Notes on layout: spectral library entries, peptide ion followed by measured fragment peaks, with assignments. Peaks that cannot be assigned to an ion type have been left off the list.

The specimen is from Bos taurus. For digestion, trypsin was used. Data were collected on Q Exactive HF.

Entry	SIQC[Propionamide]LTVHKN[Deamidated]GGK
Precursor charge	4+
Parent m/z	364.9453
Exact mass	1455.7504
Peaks
(173.129 10000) a2
(129.102 5386) y1-H2O
(321.172 3442) y6²⁺
(110.071 3054) imm. H
(201.123 2732) b2
(261.156 2173) y3
(376.182 1875) y4
(147.113 1812) y1
(186.124 1621) y2-H2O
(421.232 1610) y8²⁺
(641.336 1267) y6
(130.087 1248) y1-NH3
(504.275 1143) y5
(101.071 1032) imm. Q
(477.778 850) y9²⁺
Confidence: 99%